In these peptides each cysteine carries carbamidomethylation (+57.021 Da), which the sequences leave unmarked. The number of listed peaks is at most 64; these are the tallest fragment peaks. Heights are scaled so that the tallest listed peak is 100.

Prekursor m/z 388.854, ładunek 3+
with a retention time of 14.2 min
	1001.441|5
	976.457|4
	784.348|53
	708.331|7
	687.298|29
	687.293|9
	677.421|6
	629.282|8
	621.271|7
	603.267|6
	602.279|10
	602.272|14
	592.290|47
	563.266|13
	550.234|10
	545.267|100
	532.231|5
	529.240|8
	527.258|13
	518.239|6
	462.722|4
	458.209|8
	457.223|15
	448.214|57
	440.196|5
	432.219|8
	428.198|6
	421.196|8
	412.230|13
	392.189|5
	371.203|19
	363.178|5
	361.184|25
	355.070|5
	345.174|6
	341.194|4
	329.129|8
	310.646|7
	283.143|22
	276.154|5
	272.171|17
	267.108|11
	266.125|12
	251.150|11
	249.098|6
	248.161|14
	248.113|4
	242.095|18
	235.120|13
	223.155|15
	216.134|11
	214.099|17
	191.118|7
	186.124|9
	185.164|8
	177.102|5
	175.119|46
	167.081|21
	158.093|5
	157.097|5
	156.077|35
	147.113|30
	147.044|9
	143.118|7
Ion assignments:
175.119: y1 +R
361.184: y3 +GE
448.214: y4 +S
545.267: y5 +P
708.331: y6 +Y
329.129: b3 +QMS(-18.01)
457.223: b4 +K
310.646: b5 2+ +Y
158.093: y1-NH3
527.258: y5-H2O
242.095: b2-H2O
440.196: b4-NH3
602.279: b5-H2O
Peptide call: QMS(-18.01)KYPSGER
ID confidence: moderate, 80%
Other contenders: another sequence or form (very weak, 20%)
Precursor neutral mass: 1163.540 Da

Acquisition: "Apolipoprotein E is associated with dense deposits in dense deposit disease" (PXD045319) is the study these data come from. The sample was prepared from Homo sapiens. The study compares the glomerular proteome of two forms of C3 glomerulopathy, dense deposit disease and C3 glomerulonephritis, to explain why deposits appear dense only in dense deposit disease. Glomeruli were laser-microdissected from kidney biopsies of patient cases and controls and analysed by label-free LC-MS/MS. FFPE kidney sections; glomeruli laser-microdissected, heat-extracted in Tris/zwittergent, reduced (TCEP), alkylated, trypsin/LysC digested; nanoLC C18 80-min gradient, DDA on Orbitrap Exploris 480 or Q Exactive HF. Sample conditions: material: laser-microdissected glomeruli (FFPE kidney biopsy); clinical group: C3 glomerulonephritis. Enzyme used for proteolysis: trypsin.